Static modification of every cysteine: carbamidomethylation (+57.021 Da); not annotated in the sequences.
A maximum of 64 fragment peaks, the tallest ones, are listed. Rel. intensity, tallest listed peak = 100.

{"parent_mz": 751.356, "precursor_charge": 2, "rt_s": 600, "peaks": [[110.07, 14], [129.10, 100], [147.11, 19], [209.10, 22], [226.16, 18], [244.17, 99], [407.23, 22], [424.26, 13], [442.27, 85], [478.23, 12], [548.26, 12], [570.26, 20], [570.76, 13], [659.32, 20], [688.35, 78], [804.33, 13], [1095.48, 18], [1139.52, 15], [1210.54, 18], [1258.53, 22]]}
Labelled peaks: 129.10 -> y1-H2O; 244.17 -> y2; 407.23 -> y3; 209.10 -> internal AH; 1258.53 -> b10; 659.32 -> y5; 570.26 -> y9²⁺; 147.11 -> y1; 1095.48 -> b9; 1210.54 -> y10; 226.16 -> y2-H2O; 1139.52 -> y9; 110.07 -> Imm-H; 548.26 -> b9²⁺
Peptide call: YKAHVEDHDYPK
Probability correct: 99%
Modified residues: none | Chemical formula: C68H96N18O21 | Monoisotopic mass: 1500.6997 Da | Cleavages seen: 6 of 11 | Taxon: Myxococcus xanthus | Residues whose order the peaks leave open: Y1-K2, H4-D7, H8-D9

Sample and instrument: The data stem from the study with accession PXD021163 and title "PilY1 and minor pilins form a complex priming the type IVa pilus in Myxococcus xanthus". This one is from Myxococcus xanthus DK 1622. Conditions of this sample: strain: DK1622 derivative. Enzyme used for proteolysis: trypsin. Tandem mass spectra were obtained on Q Exactive.